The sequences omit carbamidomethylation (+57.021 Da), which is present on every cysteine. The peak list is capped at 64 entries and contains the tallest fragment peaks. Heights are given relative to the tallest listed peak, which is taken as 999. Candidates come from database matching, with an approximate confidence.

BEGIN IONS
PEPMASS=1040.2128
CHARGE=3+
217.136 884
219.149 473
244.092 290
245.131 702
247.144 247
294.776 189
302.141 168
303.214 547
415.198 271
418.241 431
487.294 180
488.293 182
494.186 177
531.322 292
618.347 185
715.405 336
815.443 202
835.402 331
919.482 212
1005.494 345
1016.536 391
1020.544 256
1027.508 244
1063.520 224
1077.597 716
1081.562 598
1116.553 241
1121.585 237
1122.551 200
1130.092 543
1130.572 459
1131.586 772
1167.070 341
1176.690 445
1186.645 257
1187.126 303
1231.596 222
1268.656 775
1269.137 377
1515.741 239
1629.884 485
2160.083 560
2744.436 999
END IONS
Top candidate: LMEPIYLVEIQCPEQVVGGIYGVLN[Deamidated]RK
Estimated confidence: 0.90
Molecular formula: C141H228N34O41S2; Precursor error: -2.5 ppm; Matched intensity: 41%; Backbone bonds with an ion: 10 of 26; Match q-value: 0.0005; Measured neutral mass: 3117.617 Da
Fragment assignments: 217.136 a2; 245.131 b2; 303.214 y2; 418.241 y3; 487.294 internal PIYL; 531.322 y4; 715.405 internal PIYLVE; 815.443 y15++; 1077.597 y10; 1121.585 y20-NH3++; 1130.092 y20++; 1176.690 y11; 1186.645 y21++; 1629.884 y15; 2160.083 y19

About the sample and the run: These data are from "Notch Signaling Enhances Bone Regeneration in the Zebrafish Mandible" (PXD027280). Origin (species): Danio rerio. Conditions of this sample: material: regenerating mandible tissue. Cleavage enzyme: trypsin. The instrument used was Q Exactive HF. The software merged each recognised isotope cluster into one peak at charge 1.